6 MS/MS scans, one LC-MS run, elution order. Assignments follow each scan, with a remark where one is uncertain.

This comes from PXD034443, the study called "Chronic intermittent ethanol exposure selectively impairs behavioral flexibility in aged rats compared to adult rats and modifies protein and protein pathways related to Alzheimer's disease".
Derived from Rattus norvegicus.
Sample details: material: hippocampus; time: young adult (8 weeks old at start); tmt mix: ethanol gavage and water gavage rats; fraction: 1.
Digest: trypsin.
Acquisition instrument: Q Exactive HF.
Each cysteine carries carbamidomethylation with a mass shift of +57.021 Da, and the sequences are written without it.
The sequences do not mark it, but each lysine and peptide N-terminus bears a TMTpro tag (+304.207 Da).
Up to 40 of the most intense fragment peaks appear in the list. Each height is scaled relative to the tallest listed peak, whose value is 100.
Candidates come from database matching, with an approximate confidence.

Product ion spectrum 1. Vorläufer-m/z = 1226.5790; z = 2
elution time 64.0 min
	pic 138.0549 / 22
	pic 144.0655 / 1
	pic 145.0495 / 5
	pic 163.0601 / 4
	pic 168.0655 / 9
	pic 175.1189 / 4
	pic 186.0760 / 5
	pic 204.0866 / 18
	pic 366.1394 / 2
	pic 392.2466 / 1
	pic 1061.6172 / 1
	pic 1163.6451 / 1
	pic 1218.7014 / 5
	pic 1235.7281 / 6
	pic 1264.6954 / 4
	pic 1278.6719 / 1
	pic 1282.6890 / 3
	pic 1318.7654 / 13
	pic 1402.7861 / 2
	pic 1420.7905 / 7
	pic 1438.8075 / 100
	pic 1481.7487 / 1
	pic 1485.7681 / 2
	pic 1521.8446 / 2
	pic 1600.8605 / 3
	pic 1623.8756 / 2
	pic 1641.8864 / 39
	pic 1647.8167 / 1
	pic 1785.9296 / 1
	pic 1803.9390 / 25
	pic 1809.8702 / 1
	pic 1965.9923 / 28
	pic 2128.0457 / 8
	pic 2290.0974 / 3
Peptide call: SIN[Glycan:HexNAc2Hex5]LTLDR
Reliability: 90%
Modified residues: an N-glycan of composition HexNAc2Hex5 on N3; Matched intensity: 81%; Bond coverage: 2 of 7; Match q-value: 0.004
Peaks accounted for:
	pic 138.0549 / 22 HexNAc fragment
	pic 144.0655 / 1 HexNAc fragment
	pic 145.0495 / 5 n/a
	pic 163.0601 / 4 n/a
	pic 168.0655 / 9 HexNAc-2H2O
	pic 175.1189 / 4 y1
	pic 186.0760 / 5 HexNAc-H2O
	pic 204.0866 / 18 HexNAc
	pic 366.1394 / 2 HexHexNAc
	pic 392.2466 / 1 b1
	pic 1061.6172 / 1 b7
	pic 1163.6451 / 1 n/a
	pic 1218.7014 / 5 n/a
	pic 1235.7281 / 6 Y0
	pic 1264.6954 / 4 n/a
	pic 1278.6719 / 1 n/a
	pic 1282.6890 / 3 n/a
	pic 1318.7654 / 13 n/a
	pic 1402.7861 / 2 n/a
	pic 1420.7905 / 7 n/a
	pic 1438.8075 / 100 Y1
	pic 1481.7487 / 1 n/a
	pic 1485.7681 / 2 n/a
	pic 1521.8446 / 2 n/a
	pic 1600.8605 / 3 n/a
	pic 1623.8756 / 2 n/a
	pic 1641.8864 / 39 Y2
	pic 1647.8167 / 1 n/a
	pic 1785.9296 / 1 n/a
	pic 1803.9390 / 25 Y3
	pic 1809.8702 / 1 n/a
	pic 1965.9923 / 28 Y4
	pic 2128.0457 / 8 Y5
	pic 2290.0974 / 3 n/a

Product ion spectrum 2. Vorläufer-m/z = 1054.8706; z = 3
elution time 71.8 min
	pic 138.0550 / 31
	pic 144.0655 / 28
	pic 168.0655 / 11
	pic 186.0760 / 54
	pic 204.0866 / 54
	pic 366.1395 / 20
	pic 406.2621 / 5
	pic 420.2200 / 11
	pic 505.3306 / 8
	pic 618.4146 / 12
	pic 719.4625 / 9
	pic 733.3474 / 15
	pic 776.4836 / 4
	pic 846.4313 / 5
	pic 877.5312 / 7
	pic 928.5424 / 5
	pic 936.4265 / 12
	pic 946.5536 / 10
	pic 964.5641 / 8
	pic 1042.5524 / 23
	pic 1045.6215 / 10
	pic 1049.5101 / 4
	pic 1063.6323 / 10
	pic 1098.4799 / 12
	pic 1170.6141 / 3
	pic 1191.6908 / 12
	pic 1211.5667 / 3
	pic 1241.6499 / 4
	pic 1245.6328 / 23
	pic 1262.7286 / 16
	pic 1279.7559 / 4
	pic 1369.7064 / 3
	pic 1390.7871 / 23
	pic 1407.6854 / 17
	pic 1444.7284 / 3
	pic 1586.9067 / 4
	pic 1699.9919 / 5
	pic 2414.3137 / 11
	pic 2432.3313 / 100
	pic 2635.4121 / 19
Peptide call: TVLTGTSVQAQPVLPTDSASR plus O-linked sugar of composition HexNAc2Hex2 (+730.264 Da), site not determined
Reliability: 90%
Peaks accounted for:
	pic 138.0550 / 31 HexNAc fragment
	pic 144.0655 / 28 HexNAc fragment
	pic 168.0655 / 11 HexNAc-2H2O
	pic 186.0760 / 54 HexNAc-H2O
	pic 204.0866 / 54 HexNAc
	pic 366.1395 / 20 HexHexNAc
	pic 406.2621 / 5 b1
	pic 420.2200 / 11 y4
	pic 505.3306 / 8 b2
	pic 618.4146 / 12 b3
	pic 719.4625 / 9 b4
	pic 733.3474 / 15 y7
	pic 776.4836 / 4 b5
	pic 846.4313 / 5 y8
	pic 877.5312 / 7 b6
	pic 928.5424 / 5 n/a
	pic 936.4265 / 12 n/a
	pic 946.5536 / 10 b7-H2O
	pic 964.5641 / 8 b7
	pic 1042.5524 / 23 y10
	pic 1045.6215 / 10 b8-H2O
	pic 1049.5101 / 4 n/a
	pic 1063.6323 / 10 b8
	pic 1098.4799 / 12 n/a
	pic 1170.6141 / 3 y11
	pic 1191.6908 / 12 b9
	pic 1211.5667 / 3 n/a
	pic 1241.6499 / 4 y12
	pic 1245.6328 / 23 n/a
	pic 1262.7286 / 16 b10
	pic 1279.7559 / 4 n/a
	pic 1369.7064 / 3 y13
	pic 1390.7871 / 23 b11
	pic 1407.6854 / 17 n/a
	pic 1444.7284 / 3 n/a
	pic 1586.9067 / 4 b13
	pic 1699.9919 / 5 b14
	pic 2414.3137 / 11 n/a
	pic 2432.3313 / 100 Y0
	pic 2635.4121 / 19 Y1

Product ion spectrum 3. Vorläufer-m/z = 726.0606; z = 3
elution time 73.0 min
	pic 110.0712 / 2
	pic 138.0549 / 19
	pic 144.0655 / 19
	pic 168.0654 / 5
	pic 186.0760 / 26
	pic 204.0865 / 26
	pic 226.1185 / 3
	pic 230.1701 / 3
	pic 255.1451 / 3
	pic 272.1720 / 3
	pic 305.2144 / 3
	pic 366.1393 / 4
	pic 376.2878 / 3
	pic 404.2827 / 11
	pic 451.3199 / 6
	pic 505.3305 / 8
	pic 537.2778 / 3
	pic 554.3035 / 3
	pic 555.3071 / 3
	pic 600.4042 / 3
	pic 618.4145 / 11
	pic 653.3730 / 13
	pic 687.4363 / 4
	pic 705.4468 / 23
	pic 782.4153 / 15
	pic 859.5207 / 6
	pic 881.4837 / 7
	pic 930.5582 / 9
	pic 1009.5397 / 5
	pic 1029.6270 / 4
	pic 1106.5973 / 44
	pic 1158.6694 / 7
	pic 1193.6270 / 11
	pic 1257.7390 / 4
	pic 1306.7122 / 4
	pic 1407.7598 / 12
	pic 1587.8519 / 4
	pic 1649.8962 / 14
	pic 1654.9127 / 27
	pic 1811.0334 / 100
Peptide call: VTISPGAVEVPGQPR + O-linked sugar of composition HexNAc1Hex1 (+365.132 Da) (site open)
Reliability: 90%
Peaks accounted for:
	pic 110.0712 / 2 n/a
	pic 138.0549 / 19 HexNAc fragment
	pic 144.0655 / 19 HexNAc fragment
	pic 168.0654 / 5 HexNAc-2H2O
	pic 186.0760 / 26 HexNAc-H2O
	pic 204.0865 / 26 HexNAc
	pic 226.1185 / 3 internal QP
	pic 230.1701 / 3 n/a
	pic 255.1451 / 3 y2-NH3
	pic 272.1720 / 3 y2
	pic 305.2144 / 3 cleaved tag
	pic 366.1393 / 4 HexHexNAc
	pic 376.2878 / 3 a1
	pic 404.2827 / 11 b1
	pic 451.3199 / 6 n/a
	pic 505.3305 / 8 b2
	pic 537.2778 / 3 y5-NH3
	pic 554.3035 / 3 y5
	pic 555.3071 / 3 n/a
	pic 600.4042 / 3 b3-H2O
	pic 618.4145 / 11 b3
	pic 653.3730 / 13 y6
	pic 687.4363 / 4 b4-H2O
	pic 705.4468 / 23 b4
	pic 782.4153 / 15 y7
	pic 859.5207 / 6 b6
	pic 881.4837 / 7 y8
	pic 930.5582 / 9 b7
	pic 1009.5397 / 5 y10
	pic 1029.6270 / 4 b8
	pic 1106.5973 / 44 y11
	pic 1158.6694 / 7 b9
	pic 1193.6270 / 11 y12
	pic 1257.7390 / 4 b10
	pic 1306.7122 / 4 y13
	pic 1407.7598 / 12 y14
	pic 1587.8519 / 4 n/a
	pic 1649.8962 / 14 n/a
	pic 1654.9127 / 27 n/a
	pic 1811.0334 / 100 Y0

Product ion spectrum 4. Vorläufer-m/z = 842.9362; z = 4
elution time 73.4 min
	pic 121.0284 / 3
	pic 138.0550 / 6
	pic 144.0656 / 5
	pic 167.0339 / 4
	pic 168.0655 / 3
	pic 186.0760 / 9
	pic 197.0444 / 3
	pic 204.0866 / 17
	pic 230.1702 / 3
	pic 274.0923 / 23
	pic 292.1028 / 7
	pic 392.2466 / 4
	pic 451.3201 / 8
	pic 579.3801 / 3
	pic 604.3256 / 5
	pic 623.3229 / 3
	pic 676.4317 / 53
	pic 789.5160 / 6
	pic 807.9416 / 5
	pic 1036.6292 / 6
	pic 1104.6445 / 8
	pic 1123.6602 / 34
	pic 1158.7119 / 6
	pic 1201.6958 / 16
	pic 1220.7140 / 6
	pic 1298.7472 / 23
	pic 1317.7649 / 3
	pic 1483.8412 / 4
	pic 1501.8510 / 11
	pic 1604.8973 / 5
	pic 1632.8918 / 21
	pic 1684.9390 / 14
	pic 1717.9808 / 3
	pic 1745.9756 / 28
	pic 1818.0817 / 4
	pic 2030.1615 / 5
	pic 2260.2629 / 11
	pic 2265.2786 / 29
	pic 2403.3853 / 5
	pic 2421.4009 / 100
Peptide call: SPDKSPPPSMLPQK with O-linked sugar of composition HexNAc1Hex1NeuAc2 (+947.323 Da) (unlocalised)
Reliability: 90%
Peaks accounted for:
	pic 121.0284 / 3 n/a
	pic 138.0550 / 6 HexNAc fragment
	pic 144.0656 / 5 HexNAc fragment
	pic 167.0339 / 4 n/a
	pic 168.0655 / 3 HexNAc-2H2O
	pic 186.0760 / 9 HexNAc-H2O
	pic 197.0444 / 3 n/a
	pic 204.0866 / 17 HexNAc
	pic 230.1702 / 3 n/a
	pic 274.0923 / 23 NeuAc-H2O
	pic 292.1028 / 7 NeuAc
	pic 392.2466 / 4 b1
	pic 451.3201 / 8 y1
	pic 579.3801 / 3 y2
	pic 604.3256 / 5 b3
	pic 623.3229 / 3 internal PPPSML
	pic 676.4317 / 53 y3
	pic 789.5160 / 6 y4
	pic 807.9416 / 5 b10-H2O++
	pic 1036.6292 / 6 b4
	pic 1104.6445 / 8 y7
	pic 1123.6602 / 34 b5
	pic 1158.7119 / 6 n/a
	pic 1201.6958 / 16 y8
	pic 1220.7140 / 6 b6
	pic 1298.7472 / 23 y9
	pic 1317.7649 / 3 b7
	pic 1483.8412 / 4 b9-H2O
	pic 1501.8510 / 11 b9
	pic 1604.8973 / 5 a10
	pic 1632.8918 / 21 b10
	pic 1684.9390 / 14 n/a
	pic 1717.9808 / 3 a11
	pic 1745.9756 / 28 b11
	pic 1818.0817 / 4 y11
	pic 2030.1615 / 5 y13
	pic 2260.2629 / 11 n/a
	pic 2265.2786 / 29 n/a
	pic 2403.3853 / 5 n/a
	pic 2421.4009 / 100 Y0

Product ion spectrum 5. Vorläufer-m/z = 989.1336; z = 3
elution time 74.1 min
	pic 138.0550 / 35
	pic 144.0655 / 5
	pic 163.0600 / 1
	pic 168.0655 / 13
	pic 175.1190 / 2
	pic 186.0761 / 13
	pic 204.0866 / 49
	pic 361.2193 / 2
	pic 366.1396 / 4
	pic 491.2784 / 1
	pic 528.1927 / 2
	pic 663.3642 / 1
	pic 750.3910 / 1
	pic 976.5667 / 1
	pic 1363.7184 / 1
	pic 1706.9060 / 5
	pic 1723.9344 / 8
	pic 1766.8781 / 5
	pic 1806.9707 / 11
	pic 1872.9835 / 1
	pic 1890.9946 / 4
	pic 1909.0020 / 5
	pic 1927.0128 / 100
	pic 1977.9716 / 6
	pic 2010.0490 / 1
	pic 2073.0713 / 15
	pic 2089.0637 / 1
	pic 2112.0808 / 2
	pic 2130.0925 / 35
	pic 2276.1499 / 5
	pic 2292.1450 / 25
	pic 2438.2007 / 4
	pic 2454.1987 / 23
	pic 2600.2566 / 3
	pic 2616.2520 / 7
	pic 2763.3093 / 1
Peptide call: GETASLLCN[Glycan:HexNAc3Hex3Fuc1]ISVR
Reliability: 90%
Modified residues: an N-glycan of composition HexNAc3Hex3Fuc1 on N9; Matched intensity: 88%; Bond coverage: 6 of 12; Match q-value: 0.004
Peaks accounted for:
	pic 138.0550 / 35 HexNAc fragment
	pic 144.0655 / 5 HexNAc fragment
	pic 163.0600 / 1 n/a
	pic 168.0655 / 13 HexNAc-2H2O
	pic 175.1190 / 2 y1
	pic 186.0761 / 13 HexNAc-H2O
	pic 204.0866 / 49 HexNAc
	pic 361.2193 / 2 y3
	pic 366.1396 / 4 HexHexNAc
	pic 491.2784 / 1 b2
	pic 528.1927 / 2 Hex2HexNAc
	pic 663.3642 / 1 b4
	pic 750.3910 / 1 b5
	pic 976.5667 / 1 b7
	pic 1363.7184 / 1 b10
	pic 1706.9060 / 5 n/a
	pic 1723.9344 / 8 Y0
	pic 1766.8781 / 5 n/a
	pic 1806.9707 / 11 n/a
	pic 1872.9835 / 1 n/a
	pic 1890.9946 / 4 n/a
	pic 1909.0020 / 5 n/a
	pic 1927.0128 / 100 Y1
	pic 1977.9716 / 6 n/a
	pic 2010.0490 / 1 n/a
	pic 2073.0713 / 15 Y1+Fuc
	pic 2089.0637 / 1 n/a
	pic 2112.0808 / 2 n/a
	pic 2130.0925 / 35 Y2
	pic 2276.1499 / 5 Y2+Fuc
	pic 2292.1450 / 25 Y3
	pic 2438.2007 / 4 n/a
	pic 2454.1987 / 23 Y4
	pic 2600.2566 / 3 n/a
	pic 2616.2520 / 7 Y5
	pic 2763.3093 / 1 n/a

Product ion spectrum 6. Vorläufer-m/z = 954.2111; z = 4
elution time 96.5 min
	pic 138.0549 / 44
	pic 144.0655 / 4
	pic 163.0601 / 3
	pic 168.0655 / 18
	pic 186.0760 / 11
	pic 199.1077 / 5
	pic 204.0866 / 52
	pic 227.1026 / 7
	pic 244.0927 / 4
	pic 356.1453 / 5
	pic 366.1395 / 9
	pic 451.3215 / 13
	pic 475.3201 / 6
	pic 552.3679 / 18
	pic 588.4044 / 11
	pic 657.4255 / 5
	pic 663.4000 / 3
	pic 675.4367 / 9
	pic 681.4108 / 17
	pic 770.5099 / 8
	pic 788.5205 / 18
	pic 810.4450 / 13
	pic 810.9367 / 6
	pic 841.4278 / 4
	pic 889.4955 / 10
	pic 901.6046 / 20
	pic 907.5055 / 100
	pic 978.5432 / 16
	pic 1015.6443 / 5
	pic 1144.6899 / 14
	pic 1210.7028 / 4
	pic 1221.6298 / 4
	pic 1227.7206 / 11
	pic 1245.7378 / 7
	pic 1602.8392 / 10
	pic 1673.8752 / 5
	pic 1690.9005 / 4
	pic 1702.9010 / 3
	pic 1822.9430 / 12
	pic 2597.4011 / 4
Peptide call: not identified